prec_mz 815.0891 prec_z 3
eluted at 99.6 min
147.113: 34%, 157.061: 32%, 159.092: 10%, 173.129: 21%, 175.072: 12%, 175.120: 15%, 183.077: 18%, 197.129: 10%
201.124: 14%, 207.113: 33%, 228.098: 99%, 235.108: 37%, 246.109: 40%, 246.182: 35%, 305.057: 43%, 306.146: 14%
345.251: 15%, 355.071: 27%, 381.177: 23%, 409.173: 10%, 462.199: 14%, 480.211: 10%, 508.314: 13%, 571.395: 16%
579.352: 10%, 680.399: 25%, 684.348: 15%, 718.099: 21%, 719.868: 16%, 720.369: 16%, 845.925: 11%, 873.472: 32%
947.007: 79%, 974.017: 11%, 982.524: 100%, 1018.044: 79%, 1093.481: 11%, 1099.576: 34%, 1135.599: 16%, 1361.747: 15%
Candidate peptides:
  SSAYAAFNNRPPSTWLTAYVVK, confident
Mods: none
Formula: C113H167N29O32
Calculated mass: 2442.2332 Da
Bond coverage: 13 of 21
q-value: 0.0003
Measured neutral mass: 2442.245 Da
Cleavage: one end was not made by the enzyme
Explained peaks: 147.113 = y1+, 157.061 = b2-H2O+, 159.092 = imm W, 173.129 = y3++, 175.072 = b2+, 207.113 = internal-AY-CO, 228.098 = b3-H2O+, 235.108 = internal-AY, 246.109 = b3+, 246.182 = y2+, 306.146 = internal-AYA, 345.251 = y3+, 381.177 = a4+, 409.173 = b4+, 462.199 = b5-H2O+, 480.211 = b5+, 508.314 = y4+, 579.352 = y5+, 680.399 = y6+, 873.472 = y15++, 947.007 = y16++, 974.017 = y17-NH3++, 982.524 = y17++, 1018.044 = y18++, 1099.576 = y19++, 1361.747 = y12+

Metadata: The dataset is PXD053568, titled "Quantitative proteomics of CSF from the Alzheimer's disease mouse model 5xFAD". The material is from Mus musculus. The study tests how amyloid pathology in the 5xFAD Alzheimer's disease mouse model changes the cerebrospinal fluid proteome, using an improved CSF collection method. CSF from 7-month-old 5xFAD mice and wild-type littermates (n = 5 each) was analysed by label-free LC-MS/MS with both data-dependent and data-independent acquisition. Sample details: material: cerebrospinal fluid. enzyme=trypsin. Instrument used: Q Exactive HF. Fragmentation used: HCD.